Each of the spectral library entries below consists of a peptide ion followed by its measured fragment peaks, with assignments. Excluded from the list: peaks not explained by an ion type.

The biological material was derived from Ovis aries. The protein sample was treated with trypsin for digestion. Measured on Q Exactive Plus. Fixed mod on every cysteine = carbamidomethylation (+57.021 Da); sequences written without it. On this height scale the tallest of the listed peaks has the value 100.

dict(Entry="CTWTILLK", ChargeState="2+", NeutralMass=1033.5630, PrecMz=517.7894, peak_list={84.081: (42.8, "imm(K-NH3)"), 86.097: (91.1, "imm(L/I)"), 129.102: (50.4, "y1-H2O"), 130.086: (55.1, "y1-NH3"), 133.043: (88.1, "a1"), 147.113: (96.0, "y1"), 159.091: (67.2, "imm(W)"), 187.144: (12.3, "int. TI-CO"), 199.180: (15.5, "int. IL-CO"), 215.139: (31.5, "int. TI"), 227.175: (21.4, "int. IL"), 234.090: (100.0, "a2"), 242.186: (11.4, "y2-H2O"), 244.075: (18.4, "b2-H2O"), 260.140: (13.4, "int. TW-CO"), 260.196: (69.8, "y2"), 262.085: (44.3, "b2"), 270.123: (29.8, "int. TW-H2O"), 288.134: (31.7, "int. TW"), 328.223: (42.1, "int. TIL"), 373.280: (56.9, "y3"), 383.207: (50.5, "int. WTI-H2O"), 401.218: (23.6, "int. WTI"), 486.365: (21.8, "y4"), 514.301: (15.5, "int. WTIL"), 531.201: (20.3, "b4-H2O"), 587.413: (41.0, "y5"), 773.491: (29.5, "y6")})
Estimated probability: 99%

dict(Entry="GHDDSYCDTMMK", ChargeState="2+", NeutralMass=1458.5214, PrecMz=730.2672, peak_list={104.053: (25.0, "imm(M)"), 110.072: (45.9, "imm(H)"), 129.102: (59.6, "y1-H2O"), 130.086: (30.0, "y1-NH3"), 136.076: (14.7, "imm(Y)"), 147.113: (45.6, "y1"), 167.093: (48.2, "a2"), 195.088: (100.0, "b2"), 278.153: (35.2, "y2"), 292.104: (12.8, "b3-H2O"), 310.114: (19.3, "b3"), 409.193: (13.3, "y3"), 425.141: (13.3, "b4"), 510.239: (22.5, "y4"), 675.239: (13.0, "b6"), 950.289: (12.2, "b8"), 1033.332: (11.5, "b9-H2O"), 1051.342: (11.9, "b9"), 1265.449: (21.6, "y10")})
Estimated probability: 99%